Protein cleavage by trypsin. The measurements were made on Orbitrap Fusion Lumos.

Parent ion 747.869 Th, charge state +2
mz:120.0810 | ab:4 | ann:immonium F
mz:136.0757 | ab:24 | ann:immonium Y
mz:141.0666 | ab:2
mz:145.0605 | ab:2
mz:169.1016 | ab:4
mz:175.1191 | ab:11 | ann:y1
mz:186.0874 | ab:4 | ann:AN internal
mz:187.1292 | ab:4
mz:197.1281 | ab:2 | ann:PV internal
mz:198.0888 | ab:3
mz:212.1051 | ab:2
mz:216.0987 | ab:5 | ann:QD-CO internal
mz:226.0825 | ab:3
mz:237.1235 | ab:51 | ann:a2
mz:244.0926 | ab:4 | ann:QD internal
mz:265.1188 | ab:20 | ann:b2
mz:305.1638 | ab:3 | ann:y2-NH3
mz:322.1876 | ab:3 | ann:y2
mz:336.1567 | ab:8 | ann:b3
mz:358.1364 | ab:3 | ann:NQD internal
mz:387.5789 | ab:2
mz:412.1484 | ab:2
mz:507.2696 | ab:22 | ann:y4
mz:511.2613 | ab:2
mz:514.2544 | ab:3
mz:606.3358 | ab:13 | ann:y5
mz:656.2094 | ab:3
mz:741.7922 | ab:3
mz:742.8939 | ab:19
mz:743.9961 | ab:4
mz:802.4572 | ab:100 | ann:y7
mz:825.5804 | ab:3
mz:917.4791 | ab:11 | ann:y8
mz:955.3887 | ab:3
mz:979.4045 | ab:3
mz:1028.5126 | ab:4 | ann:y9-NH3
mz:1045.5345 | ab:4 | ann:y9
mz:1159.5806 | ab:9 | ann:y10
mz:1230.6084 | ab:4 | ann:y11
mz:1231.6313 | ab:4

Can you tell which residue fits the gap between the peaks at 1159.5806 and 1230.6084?
A gap of 71.0278 fits alanine (A), residue mass 71.0371.

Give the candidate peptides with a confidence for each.
TYANQDPVVGQFR (near certain, 99%)

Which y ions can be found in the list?
y1, y2, y4, y5, y7, y8, y9, y10 and y11.

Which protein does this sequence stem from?
Superoxide dismutase (CKM354_000795200, A0A9P3FHX5, Cercospora kikuchii), residues 178 to 190 (not unique: other genes encoding it, 1).

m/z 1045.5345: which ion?
The peak at m/z 1045.5345 is assigned to y9, which represents the last 9 residues (QDPVVGQFR), charge 1+.

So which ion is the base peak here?
The ion y7 gives the peak at m/z 802.4572; it corresponds to the last 7 residues (PVVGQFR), charge 1+.